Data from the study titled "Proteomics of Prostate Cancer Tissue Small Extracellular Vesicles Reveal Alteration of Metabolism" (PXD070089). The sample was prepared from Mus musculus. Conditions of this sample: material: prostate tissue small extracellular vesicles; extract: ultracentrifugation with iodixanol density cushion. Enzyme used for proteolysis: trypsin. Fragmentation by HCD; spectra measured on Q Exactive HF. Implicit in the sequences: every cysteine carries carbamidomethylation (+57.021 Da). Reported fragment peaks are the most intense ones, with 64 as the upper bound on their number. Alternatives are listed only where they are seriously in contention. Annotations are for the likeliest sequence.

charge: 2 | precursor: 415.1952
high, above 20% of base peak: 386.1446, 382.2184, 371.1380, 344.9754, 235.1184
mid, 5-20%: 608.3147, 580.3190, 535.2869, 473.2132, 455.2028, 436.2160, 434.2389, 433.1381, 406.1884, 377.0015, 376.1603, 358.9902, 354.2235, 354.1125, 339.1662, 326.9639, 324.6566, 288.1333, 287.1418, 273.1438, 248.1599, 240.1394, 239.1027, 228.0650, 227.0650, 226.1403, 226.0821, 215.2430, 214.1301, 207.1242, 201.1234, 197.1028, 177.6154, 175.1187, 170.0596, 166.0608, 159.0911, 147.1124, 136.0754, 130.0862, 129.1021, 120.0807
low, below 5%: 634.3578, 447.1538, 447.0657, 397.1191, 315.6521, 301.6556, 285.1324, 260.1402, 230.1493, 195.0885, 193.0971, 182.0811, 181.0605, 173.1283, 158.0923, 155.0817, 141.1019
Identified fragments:
- 182.0811: y1 +Y
- 239.1027: y2 +G
- 376.1603: y3 +H
- 473.2132: y4 +P
- 324.6566: b6++
- 455.2028: y4-H2O
- 226.0821: b2-H2O
- 227.0650: b2-NH3
- 339.1662: b3-H2O
- 436.2160: b4-H2O
- 287.1418: b5-H2O++
- 315.6521: b6-H2O++
- 406.1884: prec-H2O++
- 136.0754: immonium Y
Peptide matches:
1) QDLPHGY (95%)
Molecular formula: C37H52N10O12; Calculated monoisotopic mass: 828.3766 Da; Precursor mass error: -0.9 ppm; Bonds covered: 4 of 6; Organism: Mus musculus; Measured neutral mass: 828.376 Da; Peptide ends: one end was not made by the enzyme; Order not shown by the fragments: Q1-L3